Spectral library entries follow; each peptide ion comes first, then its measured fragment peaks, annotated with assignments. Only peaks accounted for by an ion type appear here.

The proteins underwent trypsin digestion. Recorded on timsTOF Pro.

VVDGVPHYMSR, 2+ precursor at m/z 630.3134
272.124 7 int VDG
371.190 18 b4
395.689 6 y6++
398.182 6 int PHY
556.255 18 y4
621.308 3 precursor-H2O++
693.311 16 y5
773.339 7 y6-NH3
790.364 100 y6
946.454 12 y8
1044.461 4 y9-NH3
1061.483 31 y9
Probability: 99%

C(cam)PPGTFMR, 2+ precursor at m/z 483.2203
355.145 5 b3
403.201 8 y7++
453.229 4 y3
474.707 3 precursor-NH3++
611.297 25 y5
690.333 5 y6-H2O
708.349 100 y6
Probability: 95%

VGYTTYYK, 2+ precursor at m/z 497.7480
310.177 41 y2
675.339 100 y5
685.318 31 b6
838.403 18 y6
895.419 35 y7
Probability: 99%

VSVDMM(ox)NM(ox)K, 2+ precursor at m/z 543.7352
408.189 30 y3
491.228 35 y4-CH4SO
555.228 30 y4
622.269 49 y5-CH4SO
686.269 31 y5
737.293 100 y6-CH4SO
801.285 44 y6
836.365 60 y7-CH4SO
987.390 12 y8
Probability: 90%
Also possible: VSVDM(ox)MNM(ox)K (5%)